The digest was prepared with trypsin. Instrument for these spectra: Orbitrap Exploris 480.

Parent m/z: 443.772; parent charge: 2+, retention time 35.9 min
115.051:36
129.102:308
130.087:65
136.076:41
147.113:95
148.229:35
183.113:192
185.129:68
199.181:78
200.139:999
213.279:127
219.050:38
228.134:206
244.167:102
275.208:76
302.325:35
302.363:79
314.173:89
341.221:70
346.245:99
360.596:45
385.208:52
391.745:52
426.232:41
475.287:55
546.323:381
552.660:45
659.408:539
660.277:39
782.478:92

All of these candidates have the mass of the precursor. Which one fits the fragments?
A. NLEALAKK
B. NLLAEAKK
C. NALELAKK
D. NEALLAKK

B

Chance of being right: 99%
Identified fragments:
129.102	y1-18
130.087	y1-17
147.113	y1
185.129	LA internal
200.139	a2
228.134	b2
275.208	y2
314.173	LAE internal
341.221	b3
346.245	y3
385.208	LAEA internal
475.287	y4
546.323	y5
659.408	y6